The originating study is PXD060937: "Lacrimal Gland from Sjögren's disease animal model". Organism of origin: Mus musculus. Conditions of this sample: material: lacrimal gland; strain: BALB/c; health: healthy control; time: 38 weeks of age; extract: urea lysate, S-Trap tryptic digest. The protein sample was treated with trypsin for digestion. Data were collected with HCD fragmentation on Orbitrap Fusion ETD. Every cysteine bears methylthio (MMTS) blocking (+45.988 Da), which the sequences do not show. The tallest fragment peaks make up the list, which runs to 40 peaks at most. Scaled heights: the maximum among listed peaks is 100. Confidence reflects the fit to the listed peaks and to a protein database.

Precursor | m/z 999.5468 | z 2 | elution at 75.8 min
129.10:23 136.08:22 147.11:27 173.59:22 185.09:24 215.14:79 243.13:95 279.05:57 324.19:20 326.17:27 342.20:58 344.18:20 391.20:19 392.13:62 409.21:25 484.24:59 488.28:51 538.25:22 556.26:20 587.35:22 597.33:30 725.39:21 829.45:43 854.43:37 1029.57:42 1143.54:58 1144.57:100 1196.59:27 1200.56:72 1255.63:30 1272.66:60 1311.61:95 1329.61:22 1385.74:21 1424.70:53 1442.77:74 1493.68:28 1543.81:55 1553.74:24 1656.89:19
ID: ELVLTGLQDSLNQVNQVK [99%]
PTMs: none
Theoretical neutral mass: 1997.0793 Da
Backbone bonds with an ion: 11 of 17
From protein: CAP-Gly domain-containing linker protein 1 (Clip1, Q922J3)
Protein's organism: Mus musculus
Measured neutral mass: 1997.079 Da
Residues whose order the peaks leave open: E1-L2, Q8-D9, S10-L11, N12-Q13, N15-V17
Marked peaks:
129.10 23 y1-H2O
136.08 22 none
147.11 27 y1
173.59 22 none
185.09 24 none
215.14 79 a2
243.13 95 b2
279.05 57 none
324.19 20 b3-H2O
326.17 27 none
342.20 58 b3
344.18 20 none
391.20 19 none
392.13 62 none
409.21 25 none
484.24 59 none
488.28 51 y4
538.25 22 none
556.26 20 none
587.35 22 y5
597.33 30 none
725.39 21 none
829.45 43 y7
854.43 37 none
1029.57 42 y9
1143.54 58 none
1144.57 100 none
1196.59 27 none
1200.56 72 none
1255.63 30 y11-NH3
1272.66 60 y11
1311.61 95 none
1329.61 22 none
1385.74 21 y12
1424.70 53 none
1442.77 74 y13
1493.68 28 none
1543.81 55 y14
1553.74 24 none
1656.89 19 y15